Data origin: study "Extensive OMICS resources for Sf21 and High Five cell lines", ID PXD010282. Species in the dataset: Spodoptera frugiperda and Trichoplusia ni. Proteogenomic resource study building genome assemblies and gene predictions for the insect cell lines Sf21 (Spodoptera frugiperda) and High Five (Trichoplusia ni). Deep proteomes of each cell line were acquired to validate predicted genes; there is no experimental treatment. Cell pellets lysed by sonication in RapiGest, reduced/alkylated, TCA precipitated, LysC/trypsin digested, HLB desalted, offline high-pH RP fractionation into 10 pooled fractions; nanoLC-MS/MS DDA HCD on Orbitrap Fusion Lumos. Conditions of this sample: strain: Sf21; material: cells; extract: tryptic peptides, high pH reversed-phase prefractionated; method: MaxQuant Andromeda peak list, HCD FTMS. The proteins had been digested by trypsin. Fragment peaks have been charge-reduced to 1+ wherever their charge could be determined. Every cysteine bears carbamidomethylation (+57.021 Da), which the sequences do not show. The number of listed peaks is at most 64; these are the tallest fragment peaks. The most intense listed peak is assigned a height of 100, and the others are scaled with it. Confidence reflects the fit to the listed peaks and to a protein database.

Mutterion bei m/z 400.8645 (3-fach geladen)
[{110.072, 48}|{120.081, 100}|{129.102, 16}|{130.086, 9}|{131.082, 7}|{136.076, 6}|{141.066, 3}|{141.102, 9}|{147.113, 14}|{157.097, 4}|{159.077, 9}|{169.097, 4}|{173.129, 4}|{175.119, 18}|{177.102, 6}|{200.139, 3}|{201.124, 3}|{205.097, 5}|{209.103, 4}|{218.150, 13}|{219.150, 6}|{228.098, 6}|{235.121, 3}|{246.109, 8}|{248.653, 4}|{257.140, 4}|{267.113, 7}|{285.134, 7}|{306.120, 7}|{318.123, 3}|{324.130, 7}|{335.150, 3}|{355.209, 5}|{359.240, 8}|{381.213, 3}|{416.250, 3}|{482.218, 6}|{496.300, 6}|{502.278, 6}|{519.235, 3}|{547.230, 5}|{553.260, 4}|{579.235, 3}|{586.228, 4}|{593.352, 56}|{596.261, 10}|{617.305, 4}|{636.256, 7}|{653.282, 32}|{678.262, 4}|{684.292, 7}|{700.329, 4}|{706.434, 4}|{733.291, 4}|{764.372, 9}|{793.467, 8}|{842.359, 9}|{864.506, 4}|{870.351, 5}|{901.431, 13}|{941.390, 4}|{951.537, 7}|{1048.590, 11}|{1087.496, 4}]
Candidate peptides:
1. IGEHFDFHAK - 99%
Modified residues: none | Molecular formula: C56H77N15O15 | Theoretical neutral mass: 1199.5724 Da | Precursor mass error: -0.6 ppm | Share of listed intensity explained: 43% | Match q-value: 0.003 | Stretches of unproven order: G2-E3
Labelled peaks:
| m/z | ion |
|---|---|
| 120.081 | immonium F |
| 110.072 | immonium H |
| 129.102 | y1-H2O |
| 147.113 | y1 |
| 218.150 | y2 |
| 901.431 | y7 |
| 130.086 | y1-NH3 |
| 764.372 | y6 |
| 324.130 | int(GEH) |
| 306.120 | int(GEH-H2O) |
| 502.278 | y4 |
| 547.230 | int(HFDF) |
| 355.209 | y3 |
| 617.305 | y5 |
| 1087.496 | y9 |
| 201.124 | y2-NH3 |
| 200.139 | y2-H2O |